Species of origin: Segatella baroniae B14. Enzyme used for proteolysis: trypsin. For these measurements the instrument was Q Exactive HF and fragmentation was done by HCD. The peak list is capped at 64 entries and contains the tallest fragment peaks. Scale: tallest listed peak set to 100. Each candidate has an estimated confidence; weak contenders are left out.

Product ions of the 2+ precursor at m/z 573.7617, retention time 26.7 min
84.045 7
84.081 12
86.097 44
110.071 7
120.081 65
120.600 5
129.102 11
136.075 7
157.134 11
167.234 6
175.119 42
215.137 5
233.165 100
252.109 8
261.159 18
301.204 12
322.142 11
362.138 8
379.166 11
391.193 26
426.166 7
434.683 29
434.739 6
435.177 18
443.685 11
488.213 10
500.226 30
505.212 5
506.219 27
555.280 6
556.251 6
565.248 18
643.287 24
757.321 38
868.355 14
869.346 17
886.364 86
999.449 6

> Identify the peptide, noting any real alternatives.
FIENHDTDR (firm, 99%)

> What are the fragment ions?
[(175.12, "y1"), (391.19, "y3"), (506.22, "y4"), (643.29, "y5"), (322.14, "y5²⁺"), (757.32, "y6"), (379.17, "y6²⁺"), (886.36, "y7"), (443.69, "y7²⁺"), (999.45, "y8"), (500.23, "y8²⁺"), (261.16, "b2"), (488.21, "y4-H2O"), (868.36, "y7-H2O"), (869.35, "y7-NH3"), (434.68, "y7-H2O²⁺"), (435.18, "y7-NH3²⁺"), (233.17, "a2"), (565.25, "p-NH3²⁺"), (252.11, "int. NH"), (84.05, "E-H2O immonium"), (86.10, "L/I immonium"), (110.07, "H immonium"), (120.08, "F immonium")]

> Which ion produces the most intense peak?
What appears at m/z 233.165 is a2, namely the first 2 residues (FI), charge 1+, minus CO.

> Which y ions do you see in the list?
y1, y3, y4, y5, y6, y7 and y8.

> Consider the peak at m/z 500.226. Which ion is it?
It is y8²⁺ at m/z 500.226: the last 8 residues (IENHDTDR), charge 2+.

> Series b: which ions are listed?
b2.